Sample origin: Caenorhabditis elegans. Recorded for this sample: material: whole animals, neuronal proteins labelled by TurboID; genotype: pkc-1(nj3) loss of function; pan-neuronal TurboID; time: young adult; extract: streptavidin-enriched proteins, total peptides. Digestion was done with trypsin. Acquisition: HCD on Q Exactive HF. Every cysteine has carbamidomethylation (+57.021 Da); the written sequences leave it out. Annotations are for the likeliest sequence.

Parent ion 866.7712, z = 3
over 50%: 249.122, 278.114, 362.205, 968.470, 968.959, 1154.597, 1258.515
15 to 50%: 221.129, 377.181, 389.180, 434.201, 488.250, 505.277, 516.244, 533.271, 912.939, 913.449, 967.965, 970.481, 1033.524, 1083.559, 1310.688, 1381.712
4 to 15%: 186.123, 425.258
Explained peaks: 970.481 is y(8), 1083.559 is y(9) +L, 1154.597 is y(10) +A, 1310.688 is y(12) +GV, 1381.712 is y(13) +A, 912.939 is y(17)++, 1033.524 is y(19)++ +IQ, 434.201 is b(4), 533.271 is b(5) +V, 967.965 is y(18)-H2O++, 968.470 is y(18)-NH3++, 516.244 is b(5)-NH3, 505.277 is a(5), 278.114 is int(YN), 377.181 is int(VYN), 913.449 is y(17)++ 13C
Peptide call: GVYNVIQGEQEAGVALCEHNLVAK (prob. 0.90)
Mods: only the fixed ones; Calculated monoisotopic mass: 2597.2908 Da; Share of listed intensity explained: 63%; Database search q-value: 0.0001; Taxon: Caenorhabditis elegans; Observed mass: 2597.292 Da